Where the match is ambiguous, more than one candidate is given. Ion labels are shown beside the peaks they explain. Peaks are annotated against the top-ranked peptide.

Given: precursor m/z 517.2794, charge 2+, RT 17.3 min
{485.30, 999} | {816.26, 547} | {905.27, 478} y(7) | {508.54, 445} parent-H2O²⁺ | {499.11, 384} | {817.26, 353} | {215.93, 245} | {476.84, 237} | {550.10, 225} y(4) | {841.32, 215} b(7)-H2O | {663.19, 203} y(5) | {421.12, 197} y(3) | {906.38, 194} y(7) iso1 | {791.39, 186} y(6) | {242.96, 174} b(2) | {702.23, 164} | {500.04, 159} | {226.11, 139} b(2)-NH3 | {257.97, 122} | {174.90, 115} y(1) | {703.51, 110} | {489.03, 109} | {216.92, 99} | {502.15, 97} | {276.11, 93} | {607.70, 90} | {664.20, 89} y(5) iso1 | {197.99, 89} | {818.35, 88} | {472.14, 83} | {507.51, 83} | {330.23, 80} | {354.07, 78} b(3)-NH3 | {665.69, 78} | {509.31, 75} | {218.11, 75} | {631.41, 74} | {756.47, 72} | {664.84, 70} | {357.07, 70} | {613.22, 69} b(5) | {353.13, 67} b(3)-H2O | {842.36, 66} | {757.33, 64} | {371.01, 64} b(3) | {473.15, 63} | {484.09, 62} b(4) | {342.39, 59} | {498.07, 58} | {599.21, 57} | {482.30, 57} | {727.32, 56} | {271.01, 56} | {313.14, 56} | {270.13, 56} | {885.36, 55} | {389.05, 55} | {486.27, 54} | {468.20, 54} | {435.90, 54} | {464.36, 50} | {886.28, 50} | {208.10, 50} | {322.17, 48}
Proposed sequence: KNQLEVM[Oxidation]R - confident, 99%
Modified residues: oxidation on M7; Molecular formula: C42H76N14O14S; Theoretical neutral mass: 1032.5386 Da; Error: +5.4 ppm; Backbone bonds with an ion: 6 of 7; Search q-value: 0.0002; Measured neutral mass: 1032.544 Da

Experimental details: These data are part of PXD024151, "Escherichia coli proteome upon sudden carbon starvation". Species sampled: Escherichia coli. Sample conditions: material: cells. Proteins were digested with trypsin. Instrument: LTQ Orbitrap Elite; fragmentation: CID. Expect fragment mass errors of up to 0.5 m/z.